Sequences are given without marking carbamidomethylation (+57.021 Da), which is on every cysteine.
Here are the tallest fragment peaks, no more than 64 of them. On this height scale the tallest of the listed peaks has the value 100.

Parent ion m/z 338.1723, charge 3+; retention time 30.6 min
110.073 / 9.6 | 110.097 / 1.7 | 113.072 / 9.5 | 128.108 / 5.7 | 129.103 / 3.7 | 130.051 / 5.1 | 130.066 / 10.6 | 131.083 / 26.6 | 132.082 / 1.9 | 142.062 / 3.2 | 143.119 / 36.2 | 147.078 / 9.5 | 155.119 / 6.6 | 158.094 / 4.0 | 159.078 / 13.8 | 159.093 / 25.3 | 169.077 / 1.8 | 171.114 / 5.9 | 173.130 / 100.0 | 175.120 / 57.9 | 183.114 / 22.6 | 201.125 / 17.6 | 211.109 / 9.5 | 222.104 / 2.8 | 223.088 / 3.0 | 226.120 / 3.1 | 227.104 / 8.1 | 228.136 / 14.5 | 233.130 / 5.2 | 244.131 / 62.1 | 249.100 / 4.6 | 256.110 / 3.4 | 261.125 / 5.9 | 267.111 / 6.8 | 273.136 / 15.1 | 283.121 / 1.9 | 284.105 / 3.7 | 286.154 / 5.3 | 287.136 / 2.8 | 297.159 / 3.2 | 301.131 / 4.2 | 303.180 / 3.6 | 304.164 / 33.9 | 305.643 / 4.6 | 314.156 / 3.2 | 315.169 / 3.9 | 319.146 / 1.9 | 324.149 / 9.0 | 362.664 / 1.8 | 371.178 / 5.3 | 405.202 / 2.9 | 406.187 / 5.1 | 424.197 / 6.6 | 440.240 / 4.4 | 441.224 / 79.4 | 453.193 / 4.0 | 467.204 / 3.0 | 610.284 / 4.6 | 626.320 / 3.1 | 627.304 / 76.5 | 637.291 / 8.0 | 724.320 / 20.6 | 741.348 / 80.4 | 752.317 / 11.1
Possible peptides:
1) ASLNWHQ(+0.98)R | 0.99
Elemental formula: C44H65N15O13
Calculated monoisotopic mass: 1011.4886 Da
Precursor error: +6.4 ppm
Share of listed intensity explained: 72%
Cleavages seen: 6 of 7
Source protein: Zinc finger protein 692 (ZNF692, Q9BU19)
Organism: Homo sapiens
Residues whose order the peaks leave open: A1-S2
Peaks accounted for: [(175.12, "y1"), (304.16, "y2"), (441.22, "y3"), (627.30, "y4"), (314.16, "y4++"), (741.35, "y5"), (371.18, "y5++"), (159.08, "b2"), (158.09, "y1-NH3"), (286.15, "y2-H2O"), (287.14, "y2-NH3"), (424.20, "y3-NH3"), (305.64, "y4-NH3++"), (724.32, "y5-NH3"), (362.66, "y5-NH3++"), (131.08, "a2"), (173.13, "internal-SL-CO"), (183.11, "internal-SL-H2O"), (201.13, "internal-SL"), (228.14, "internal-LN"), (267.11, "internal-HQ(+0.98)"), (273.14, "internal-NW-CO"), (297.16, "internal-SLN-H2O"), (301.13, "internal-NW"), (315.17, "internal-SLN"), (324.15, "internal-WH"), (453.19, "internal-WHQ(+0.98)"), (110.07, "Imm-H"), (159.09, "Imm-W")]

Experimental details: Organism of origin: Homo sapiens. Protein cleavage by trypsin. How were the ions fragmented? By HCD.